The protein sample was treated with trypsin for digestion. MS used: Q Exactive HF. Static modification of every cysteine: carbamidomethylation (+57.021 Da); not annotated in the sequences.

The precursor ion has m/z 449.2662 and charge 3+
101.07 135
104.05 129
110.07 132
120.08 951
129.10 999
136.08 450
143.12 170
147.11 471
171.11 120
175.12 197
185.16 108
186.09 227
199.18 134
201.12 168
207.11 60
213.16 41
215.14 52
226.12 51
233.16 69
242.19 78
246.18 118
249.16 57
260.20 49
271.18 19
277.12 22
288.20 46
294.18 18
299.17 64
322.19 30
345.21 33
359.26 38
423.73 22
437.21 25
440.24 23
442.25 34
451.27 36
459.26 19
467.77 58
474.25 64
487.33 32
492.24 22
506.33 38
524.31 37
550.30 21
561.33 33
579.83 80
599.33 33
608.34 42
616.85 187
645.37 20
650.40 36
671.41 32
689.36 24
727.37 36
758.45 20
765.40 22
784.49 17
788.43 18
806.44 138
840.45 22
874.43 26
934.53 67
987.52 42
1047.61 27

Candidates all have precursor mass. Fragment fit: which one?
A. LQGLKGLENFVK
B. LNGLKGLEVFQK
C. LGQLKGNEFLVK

LGQLKGNEFLVK, candidate C. Count of matched b and y ions: 9 for A, 2 for B and 14 for C.

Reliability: secure, 99%
Peak assignments: y1 (147.11) | y2 (246.18) | y3 (359.26) | y4 (506.33) | y7 (806.44) | y8 (934.53) | y8++ (467.77) | y9 (1047.61) | y9++ (524.31) | y11++ (616.85) | b2 (171.11) | b3 (299.17) | b8 (840.45) | b9 (987.52) | y1-H2O (129.10) | y7-H2O (788.43) | y8-NH3++ (459.26) | y10-NH3++ (579.83) | y11-NH3++ (608.34) | a2 (143.12) | a3 (271.18) | int LV-CO (185.16) | int GQ (186.09) | int LV (213.16) | int LK (242.19) | int EF (277.12) | imm. Q (101.07) | imm. F (120.08)